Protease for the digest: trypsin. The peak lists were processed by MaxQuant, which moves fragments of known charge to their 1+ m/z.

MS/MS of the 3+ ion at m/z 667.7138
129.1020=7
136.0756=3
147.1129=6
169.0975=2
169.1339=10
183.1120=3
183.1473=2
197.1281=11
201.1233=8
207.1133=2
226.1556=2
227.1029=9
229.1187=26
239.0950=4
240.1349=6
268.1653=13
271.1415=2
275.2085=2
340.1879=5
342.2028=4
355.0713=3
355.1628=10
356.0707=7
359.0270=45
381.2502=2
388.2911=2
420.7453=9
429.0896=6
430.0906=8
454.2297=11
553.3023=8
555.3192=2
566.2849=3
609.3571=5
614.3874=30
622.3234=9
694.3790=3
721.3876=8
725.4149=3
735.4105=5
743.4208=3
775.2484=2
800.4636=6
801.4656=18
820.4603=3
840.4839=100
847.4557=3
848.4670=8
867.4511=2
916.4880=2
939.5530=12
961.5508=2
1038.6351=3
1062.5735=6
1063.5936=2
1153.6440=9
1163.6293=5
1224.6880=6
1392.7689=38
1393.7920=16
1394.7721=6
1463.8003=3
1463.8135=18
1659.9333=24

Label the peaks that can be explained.
| m/z | ion |
|---|---|
| 129.1020 | y(1)-H2O |
| 147.1129 | y(1) |
| 169.0975 | int(AP) |
| 169.1339 | int(PV-CO) |
| 197.1281 | int(PV) |
| 201.1233 | a(2) |
| 227.1029 | int(PE) |
| 229.1187 | b(2) |
| 240.1349 | int(APA) |
| 268.1653 | int(PVA) |
| 275.2085 | y(2) |
| 340.1879 | int(PEL) |
| 342.2028 | b(3) |
| 355.1628 | int(PAAD) |
| 381.2502 | int(LPVA) |
| 388.2911 | y(3) |
| 420.7453 | y(7)^2 |
| 454.2297 | int(PAADV) |
| 553.3023 | int(PAADVV) |
| 566.2849 | int(PEPEL) |
| 609.3571 | b(6) |
| 614.3874 | y(5) |
| 694.3790 | int(PEPELK) |
| 725.4149 | y(6)-H2O |
| 840.4839 | y(7) |
| 939.5530 | y(8) |
| 1062.5735 | b(11) |
| 1153.6440 | y(10) |
| 1224.6880 | y(11) |
| 1392.7689 | y(13) |
| 1463.8135 | y(14) |
| 1659.9333 | y(16) |

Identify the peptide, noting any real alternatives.
- IDLPVAPAADVVPEPELKK (confidence 0.99)

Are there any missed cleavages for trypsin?
Cleavage did not occur after K18; the total is 1.

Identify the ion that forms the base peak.
m/z 840.4839 = y(7); the last 7 residues (PEPELKK), charge 1+.

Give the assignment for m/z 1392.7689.
mz=1392.7689; ion=y(13); description=the last 13 residues (PAADVVPEPELKK), charge 1+